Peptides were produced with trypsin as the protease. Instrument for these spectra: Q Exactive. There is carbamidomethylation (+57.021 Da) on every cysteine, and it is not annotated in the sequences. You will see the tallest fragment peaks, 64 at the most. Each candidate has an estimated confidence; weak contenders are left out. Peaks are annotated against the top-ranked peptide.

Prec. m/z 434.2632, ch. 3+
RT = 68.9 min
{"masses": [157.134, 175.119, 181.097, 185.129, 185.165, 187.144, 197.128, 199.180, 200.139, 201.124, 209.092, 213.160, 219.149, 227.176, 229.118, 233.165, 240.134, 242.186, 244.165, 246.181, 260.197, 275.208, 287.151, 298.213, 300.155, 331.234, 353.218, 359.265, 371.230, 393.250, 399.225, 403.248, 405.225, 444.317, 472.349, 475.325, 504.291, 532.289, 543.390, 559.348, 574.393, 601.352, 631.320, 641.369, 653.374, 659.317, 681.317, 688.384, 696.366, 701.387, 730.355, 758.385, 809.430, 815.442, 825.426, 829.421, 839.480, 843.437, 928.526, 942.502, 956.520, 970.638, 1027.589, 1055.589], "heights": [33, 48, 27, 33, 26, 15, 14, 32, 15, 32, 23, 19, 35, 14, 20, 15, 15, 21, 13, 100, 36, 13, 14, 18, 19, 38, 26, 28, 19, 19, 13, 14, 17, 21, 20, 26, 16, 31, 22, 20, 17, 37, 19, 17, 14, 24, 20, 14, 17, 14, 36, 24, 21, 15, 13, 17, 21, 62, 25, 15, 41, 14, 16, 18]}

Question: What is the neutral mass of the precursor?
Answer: By the relation M = (m/z − 1.00728) × 3, M is 1299.768 Da.

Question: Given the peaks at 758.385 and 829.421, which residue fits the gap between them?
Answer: The step is 71.036; alanine (A) has residue mass 71.037 and matches it.

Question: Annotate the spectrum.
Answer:
y_2 246.181
y_3 359.265
y_4 472.349
y_5 543.390
y_10²⁺ 601.352
b_3 403.248
b_4 532.289
b_6 758.385
b_7 829.421
b_8 942.502
b_9 1055.589
a_2 219.149
a_4 504.291
a_9 1027.589
internal ALI 298.213

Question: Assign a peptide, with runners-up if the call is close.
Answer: VFREPEALIVK
ID confidence: secure

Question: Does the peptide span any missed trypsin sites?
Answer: Yes, 1: after R3.